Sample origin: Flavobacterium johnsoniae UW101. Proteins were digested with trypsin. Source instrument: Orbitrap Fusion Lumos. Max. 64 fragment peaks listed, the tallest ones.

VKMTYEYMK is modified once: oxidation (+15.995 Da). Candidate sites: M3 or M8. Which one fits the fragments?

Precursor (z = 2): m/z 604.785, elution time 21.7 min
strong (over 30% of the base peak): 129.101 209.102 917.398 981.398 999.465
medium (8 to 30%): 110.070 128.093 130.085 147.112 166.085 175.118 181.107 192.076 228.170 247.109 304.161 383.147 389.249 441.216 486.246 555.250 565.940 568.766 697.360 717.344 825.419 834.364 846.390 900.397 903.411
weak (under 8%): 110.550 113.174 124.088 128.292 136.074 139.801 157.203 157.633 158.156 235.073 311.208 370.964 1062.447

Site: M3. Peptide: VKM[Oxidation]TYEYMK. There is a fit between y_3 at 441.216 and y_6 at 834.364 and M3, and none between y_3 at 441.216 and y_6 at 834.364 and M8.

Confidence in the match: confident, 99%
Ion assignments:
129.101 → y_1-H2O
130.085 → y_1-NH3
136.074 → imm Y
147.112 → y_1
228.170 → b_2
311.208 → b_3-CH4SO
441.216 → y_3
555.250 → y_8^2+
834.364 → y_6
917.398 → y_7-CH4SO
981.398 → y_7
1062.447 → b_8